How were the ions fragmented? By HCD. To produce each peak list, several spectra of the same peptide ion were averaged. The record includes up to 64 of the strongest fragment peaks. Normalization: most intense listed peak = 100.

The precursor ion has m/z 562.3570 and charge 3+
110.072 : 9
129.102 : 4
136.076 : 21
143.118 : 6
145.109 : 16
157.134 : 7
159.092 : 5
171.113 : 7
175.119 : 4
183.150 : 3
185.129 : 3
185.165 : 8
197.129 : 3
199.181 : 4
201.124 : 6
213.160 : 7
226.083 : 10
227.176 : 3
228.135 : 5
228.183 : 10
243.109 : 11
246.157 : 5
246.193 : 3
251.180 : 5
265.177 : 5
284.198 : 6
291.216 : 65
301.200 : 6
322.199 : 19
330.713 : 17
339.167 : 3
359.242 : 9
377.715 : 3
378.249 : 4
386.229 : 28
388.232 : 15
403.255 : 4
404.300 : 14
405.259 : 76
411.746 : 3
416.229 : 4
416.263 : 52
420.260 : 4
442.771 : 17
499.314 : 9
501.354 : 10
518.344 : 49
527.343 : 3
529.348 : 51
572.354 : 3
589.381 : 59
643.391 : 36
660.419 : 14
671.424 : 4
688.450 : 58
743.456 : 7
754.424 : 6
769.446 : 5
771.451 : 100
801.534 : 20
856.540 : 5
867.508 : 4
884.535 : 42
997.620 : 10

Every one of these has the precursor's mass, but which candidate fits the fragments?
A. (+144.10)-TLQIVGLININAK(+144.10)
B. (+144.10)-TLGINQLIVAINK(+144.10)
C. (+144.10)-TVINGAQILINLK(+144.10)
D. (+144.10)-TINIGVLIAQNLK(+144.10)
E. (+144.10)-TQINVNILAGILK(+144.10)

Candidate B.

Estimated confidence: almost certain, 99%
Ion assignments: b6+ 771.451, y2+ 405.259, y1+ 291.216, y4+ 589.381, y5+ 688.450, b3+ 416.263, b4+ 529.348, y3+ 518.344, b7+ 884.535, b5+ 643.391, y6+ 801.534, whole tag 145.109, y2-NH3+ 388.232, NQ internal 243.109, a4+ 501.354, b8+ 997.620, b2+ 359.242, IV-CO internal 185.165, a6+ 743.456, IV internal 213.160, LG internal 171.113, AI-CO internal 157.134, b6-NH3+ 754.424, LG-CO internal 143.118, LGI internal 284.198, b1+ 246.157, IN internal 228.135, a7+ 856.540, LI-CO internal 199.181, y5-NH3+ 671.424, b7-NH3+ 867.508, y4-NH3+ 572.354, AI internal 185.129, LI internal 227.176